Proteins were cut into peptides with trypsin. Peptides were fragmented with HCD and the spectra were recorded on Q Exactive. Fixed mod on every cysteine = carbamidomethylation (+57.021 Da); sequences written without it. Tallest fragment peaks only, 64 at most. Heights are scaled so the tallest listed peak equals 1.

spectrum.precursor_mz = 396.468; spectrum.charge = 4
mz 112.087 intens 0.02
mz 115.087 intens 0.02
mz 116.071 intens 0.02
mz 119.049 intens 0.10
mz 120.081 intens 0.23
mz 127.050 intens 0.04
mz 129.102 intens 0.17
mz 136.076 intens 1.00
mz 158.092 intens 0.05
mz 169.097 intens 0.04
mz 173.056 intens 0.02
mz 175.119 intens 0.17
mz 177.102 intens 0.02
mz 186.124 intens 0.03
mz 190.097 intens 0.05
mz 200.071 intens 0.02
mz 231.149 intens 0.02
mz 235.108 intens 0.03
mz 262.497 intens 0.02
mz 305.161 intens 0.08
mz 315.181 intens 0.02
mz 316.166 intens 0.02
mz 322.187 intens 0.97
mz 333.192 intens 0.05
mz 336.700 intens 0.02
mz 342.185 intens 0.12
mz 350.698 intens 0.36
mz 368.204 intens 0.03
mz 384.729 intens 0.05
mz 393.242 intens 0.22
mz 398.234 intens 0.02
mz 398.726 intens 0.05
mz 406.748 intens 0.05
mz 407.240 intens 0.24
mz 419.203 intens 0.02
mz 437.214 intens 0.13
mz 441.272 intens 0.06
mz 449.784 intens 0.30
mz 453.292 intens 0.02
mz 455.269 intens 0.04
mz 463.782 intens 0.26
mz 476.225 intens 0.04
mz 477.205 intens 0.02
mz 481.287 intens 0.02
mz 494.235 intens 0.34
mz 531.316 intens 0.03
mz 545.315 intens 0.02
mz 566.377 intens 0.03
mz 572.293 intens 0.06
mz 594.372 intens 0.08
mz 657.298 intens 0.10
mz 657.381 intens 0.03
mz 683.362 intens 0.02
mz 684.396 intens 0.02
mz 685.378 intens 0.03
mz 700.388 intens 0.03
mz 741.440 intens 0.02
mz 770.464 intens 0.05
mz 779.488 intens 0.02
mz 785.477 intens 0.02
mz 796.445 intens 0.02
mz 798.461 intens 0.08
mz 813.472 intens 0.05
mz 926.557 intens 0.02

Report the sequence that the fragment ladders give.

The precursor ion (m/z 396.468, charge 4+) has a neutral mass of 1581.843 Da.

y ions read from the C-terminal end; the starting point is water plus a proton (19.018):
y1 175.119: +156.101 = R
y2 322.187: +147.068 = F
y3 437.214: +115.027 = D
y4 494.235: +57.021 = G
y5 657.298: +163.063 = Y
Gap between the last y ion and the whole peptide (MH+): 925.55 = a stretch that the mass alone does not identify

Take a proton (1.007) as the start and read the b series from the N-terminus:
b2 186.124: +185.117 = a gap that may be G + K (this step gives no order)
b3 333.192: +147.068 = F
b(n) 700.388: +367.196 = a stretch that the mass alone does not identify
b(n) 813.472: +113.084 = L/I
b(n) 926.557: +113.085 = L/I

So far the sequence reads [gap 185.117]F[gap 367.196]LLYGDFR, with masses in place of the unread parts. Mass does not tell L from I, so L stands for either.

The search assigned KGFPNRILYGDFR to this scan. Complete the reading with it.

185.117 = KG (calculated 185.116)
367.196 = PNR (calculated 367.197)
Peptide mass: 1581.842 Da (calculated).

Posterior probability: 0.99
Peak labels:
- 112.087: immonium R-NH3
- 120.081: immonium F
- 136.076: immonium Y
- 158.092: y1-NH3
- 169.097: b2-NH3
- 173.056: int(GD)
- 175.119: y1
- 186.124: b2
- 305.161: y2-NH3
- 315.181: b3-H2O
- 316.166: b3-NH3
- 322.187: y2
- 333.192: b3
- 342.185: b6-NH3²⁺
- 350.698: b6²⁺
- 368.204: int(PNR)
- 398.234: b7-H2O²⁺
- 398.726: b7-NH3²⁺
- 407.240: b7²⁺
- 419.203: y3-H2O
- 437.214: y3
- 455.269: b8-NH3²⁺
- 463.782: b8²⁺
- 476.225: y4-H2O
- 477.205: y4-NH3
- 481.287: int(PNRI)
- 494.235: y4
- 545.315: b9²⁺
- 594.372: int(PNRIL)
- 657.298: y5
- 683.362: b6-NH3
- 700.388: b6
- 785.477: a7
- 796.445: b7-NH3
- 813.472: b7
- 926.557: b8